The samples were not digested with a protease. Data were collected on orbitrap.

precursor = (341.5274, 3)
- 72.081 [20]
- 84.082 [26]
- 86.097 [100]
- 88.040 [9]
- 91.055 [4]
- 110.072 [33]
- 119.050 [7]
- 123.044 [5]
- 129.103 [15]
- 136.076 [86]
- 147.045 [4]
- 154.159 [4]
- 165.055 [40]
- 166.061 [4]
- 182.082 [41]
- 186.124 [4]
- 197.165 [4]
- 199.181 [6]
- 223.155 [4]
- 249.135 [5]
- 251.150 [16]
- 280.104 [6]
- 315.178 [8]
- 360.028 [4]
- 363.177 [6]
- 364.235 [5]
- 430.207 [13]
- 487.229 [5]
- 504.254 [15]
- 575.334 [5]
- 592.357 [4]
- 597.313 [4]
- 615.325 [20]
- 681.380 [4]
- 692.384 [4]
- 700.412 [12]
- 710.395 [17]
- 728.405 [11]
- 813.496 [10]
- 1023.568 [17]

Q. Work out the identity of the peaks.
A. 182.082: y1 | 315.178: b3 | 430.207: b4 | 487.229: b5 | 615.325: b6 | 728.405: b7 | 597.313: b6-H2O | 710.395: b7-H2O | 700.412: a7 | 186.124: internal GK | 84.082: K-NH3 immonium | 86.097: L/I immonium | 88.040: D immonium | 136.076: Y immonium

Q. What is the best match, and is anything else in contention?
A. RTGDGKILY
Conf.: high

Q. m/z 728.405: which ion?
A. The peak at m/z 728.405 is b7: the first 7 residues (RTGDGKI), charge 1+.